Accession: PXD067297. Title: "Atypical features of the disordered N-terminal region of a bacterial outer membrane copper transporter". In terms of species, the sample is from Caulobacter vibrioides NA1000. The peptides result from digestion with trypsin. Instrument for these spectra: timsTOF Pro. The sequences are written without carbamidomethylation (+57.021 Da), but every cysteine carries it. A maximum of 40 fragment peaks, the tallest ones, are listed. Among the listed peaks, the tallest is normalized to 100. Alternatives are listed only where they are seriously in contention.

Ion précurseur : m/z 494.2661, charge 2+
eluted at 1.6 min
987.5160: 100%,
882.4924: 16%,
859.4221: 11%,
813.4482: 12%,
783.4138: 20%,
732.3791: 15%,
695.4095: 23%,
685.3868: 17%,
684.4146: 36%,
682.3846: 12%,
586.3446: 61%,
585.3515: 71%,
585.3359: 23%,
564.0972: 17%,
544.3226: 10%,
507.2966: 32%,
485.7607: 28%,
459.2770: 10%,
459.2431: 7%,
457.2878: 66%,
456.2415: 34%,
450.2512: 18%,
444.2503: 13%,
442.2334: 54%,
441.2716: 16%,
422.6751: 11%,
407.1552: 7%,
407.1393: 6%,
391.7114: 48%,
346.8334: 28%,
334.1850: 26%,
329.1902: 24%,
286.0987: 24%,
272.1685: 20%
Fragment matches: y2 +PR at 272.1685; y3 +G at 329.1902; y4 +K at 457.2878; y5 +Q at 585.3515; y6 +V at 684.4146; y7 +E at 813.4482; y8-H2O at 882.4924; y8-NH3^2 at 442.2334; b3-H2O at 286.0987; prec-NH3^2 at 485.7607; prec at 987.5160
Likeliest peptide: SSEVQKGPR (almost certain, 99%)
Mods: none
Formula: C40H70N14O15
Precursor error: +3.2 ppm
Intensity explained: 49%
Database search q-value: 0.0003
Protein match: Phosphatidylglycerophosphate synthase (CCNA_01217, A0A0H3C8X4)
Residues: 2-10